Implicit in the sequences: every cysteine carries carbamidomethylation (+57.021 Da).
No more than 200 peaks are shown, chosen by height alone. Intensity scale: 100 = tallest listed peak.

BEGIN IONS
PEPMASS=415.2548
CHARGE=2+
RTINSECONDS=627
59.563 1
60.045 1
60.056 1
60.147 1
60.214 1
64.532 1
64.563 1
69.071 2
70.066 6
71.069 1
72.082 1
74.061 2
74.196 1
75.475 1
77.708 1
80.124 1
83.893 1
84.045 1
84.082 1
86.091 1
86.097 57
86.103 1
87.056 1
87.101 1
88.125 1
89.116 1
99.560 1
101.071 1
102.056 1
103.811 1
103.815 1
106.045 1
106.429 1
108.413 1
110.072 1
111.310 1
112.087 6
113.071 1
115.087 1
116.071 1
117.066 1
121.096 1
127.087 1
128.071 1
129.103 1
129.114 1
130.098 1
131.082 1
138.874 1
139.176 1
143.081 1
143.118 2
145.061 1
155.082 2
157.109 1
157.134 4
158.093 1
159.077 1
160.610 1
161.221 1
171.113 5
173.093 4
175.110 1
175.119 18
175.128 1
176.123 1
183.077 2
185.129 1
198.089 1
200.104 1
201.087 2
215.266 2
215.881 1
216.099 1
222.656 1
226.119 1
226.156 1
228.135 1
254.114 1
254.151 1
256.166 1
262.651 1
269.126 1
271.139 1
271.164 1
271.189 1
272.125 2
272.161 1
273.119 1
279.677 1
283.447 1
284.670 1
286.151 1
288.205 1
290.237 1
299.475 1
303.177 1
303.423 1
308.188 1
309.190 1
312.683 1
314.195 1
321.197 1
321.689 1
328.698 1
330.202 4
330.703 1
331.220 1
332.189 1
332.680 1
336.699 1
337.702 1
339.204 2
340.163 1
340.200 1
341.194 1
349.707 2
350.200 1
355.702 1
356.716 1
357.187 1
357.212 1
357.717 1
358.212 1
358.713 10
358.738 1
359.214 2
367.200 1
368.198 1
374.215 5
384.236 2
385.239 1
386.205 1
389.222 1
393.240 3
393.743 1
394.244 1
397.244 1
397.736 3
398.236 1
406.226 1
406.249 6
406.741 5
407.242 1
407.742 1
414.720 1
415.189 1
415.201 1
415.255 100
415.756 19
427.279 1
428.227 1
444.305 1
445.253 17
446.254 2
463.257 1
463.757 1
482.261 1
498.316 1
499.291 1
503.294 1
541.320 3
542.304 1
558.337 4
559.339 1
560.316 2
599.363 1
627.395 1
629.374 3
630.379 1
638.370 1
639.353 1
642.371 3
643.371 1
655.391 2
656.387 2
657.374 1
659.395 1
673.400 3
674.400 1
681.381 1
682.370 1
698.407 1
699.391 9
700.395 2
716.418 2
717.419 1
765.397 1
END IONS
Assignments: 175.12 y1 +R, 331.22 y2 +R, 444.31 y3 +L, 279.68 y4 2+ +N, 659.40 y5 +T, 330.20 y5 2+, 716.42 y6 +G, 358.71 y6 2+, 171.11 b2 +IG, 272.16 b3 +T, 386.21 b4 +N, 499.29 b5 +L, 655.39 b6 +R, 157.11 y1-H2O, 158.09 y1-NH3, 314.20 y2-NH3, 427.28 y3-NH3, 541.32 y4-NH3, 271.16 y4-NH3 2+, 642.37 y5-NH3, 321.20 y5-H2O 2+, 321.69 y5-NH3 2+, 698.41 y6-H2O, 699.39 y6-NH3, 349.71 y6-H2O 2+, 350.20 y6-NH3 2+, 254.15 b3-H2O, 482.26 b5-NH3, 143.12 a2, 358.21 a4, 627.40 a6, 406.25 prec-H2O 2+, 406.74 prec-NH3 2+, 415.26 prec 2+, 131.08 GT-CO internal, 159.08 GT internal, 198.09 TN-H2O internal, 216.10 TN internal, 228.14 NL internal, 273.12 GTN internal, 384.24 NLR internal, 74.06 Imm-T, 86.10 Imm-L/I, 87.06 Imm-N, 112.09 Imm-R-NH3, 129.11 Imm-R, 87.10 Imm-L/I isotope, 176.12 y1 isotope, 330.70 y5 2+ isotope, 359.21 y6 2+ isotope, 385.24 NLR internal isotope, 407.24 prec-NH3 2+ isotope, 407.74 prec-NH3 2+ 2nd isotope, 415.76 prec 2+ isotope, 643.37 y5-NH3 isotope, 700.40 y6-NH3 isotope, 717.42 y6 isotope
Top hit: IGTNLRR (99%)
PTMs: none
Formula: C34H64N14O10
Intensity explained: 69%
Bond coverage: 6 of 6
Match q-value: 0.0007
Protein: RsbT co-antagonist protein RsbRD N-terminal domain-containing protein (NITINOP_2676, A0A0S4KW83)
Residues: 145-151
Species: Candidatus Nitrospira
Order not fixed by the main ion series: none

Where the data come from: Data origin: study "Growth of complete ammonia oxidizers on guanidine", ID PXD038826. Source organism: Candidatus Nitrospira inopinata. Protein cleavage by trypsin. Acquisition details: instrument Q Exactive HF, fragmentation HCD.